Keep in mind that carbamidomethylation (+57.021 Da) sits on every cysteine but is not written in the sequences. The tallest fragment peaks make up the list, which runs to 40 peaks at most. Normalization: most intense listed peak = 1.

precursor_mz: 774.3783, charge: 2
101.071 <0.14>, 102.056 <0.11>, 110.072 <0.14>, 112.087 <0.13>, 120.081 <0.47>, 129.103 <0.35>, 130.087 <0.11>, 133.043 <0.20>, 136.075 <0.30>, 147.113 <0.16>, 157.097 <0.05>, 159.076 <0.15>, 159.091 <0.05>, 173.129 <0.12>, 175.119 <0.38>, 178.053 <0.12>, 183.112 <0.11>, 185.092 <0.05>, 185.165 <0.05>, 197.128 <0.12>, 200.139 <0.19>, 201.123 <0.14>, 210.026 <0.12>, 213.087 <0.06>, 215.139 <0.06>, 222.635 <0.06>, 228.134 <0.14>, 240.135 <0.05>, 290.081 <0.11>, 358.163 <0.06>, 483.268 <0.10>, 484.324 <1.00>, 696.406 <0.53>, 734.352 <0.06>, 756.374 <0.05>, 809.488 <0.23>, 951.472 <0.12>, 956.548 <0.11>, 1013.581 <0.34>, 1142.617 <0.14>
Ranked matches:
- TGSCEGFLPDPVLR (prob. 99%)
Modifications: only the fixed ones
Chemical formula: C67H106N18O22S
Mass error: -1.9 ppm
Bond coverage: 8 of 13
Protein's organism: Homo sapiens
Order not shown by the fragments: T1-G2, S3-C4, P9-D10, P11-L13
Identified fragments:
175.119	y1
484.324	y4
696.406	y6
809.488	y7
956.548	y8
1013.581	y9
1142.617	y10
159.076	b2
185.092	internal PD-CO
197.128	internal PV
213.087	internal PD
290.081	internal CE
102.056	imm E
112.087	imm R-NH3
120.081	imm F
133.043	imm C(cam)

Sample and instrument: The origin of the sample is Homo sapiens. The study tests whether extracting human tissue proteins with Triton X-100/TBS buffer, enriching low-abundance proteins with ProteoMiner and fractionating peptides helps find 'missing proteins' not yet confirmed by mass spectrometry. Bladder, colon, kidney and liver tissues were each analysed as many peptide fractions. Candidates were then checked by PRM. Sample conditions: material: colon tissue; method: LC-MS/MS, Q Exactive HF. Enzyme: trypsin. Fragmentation used: HCD.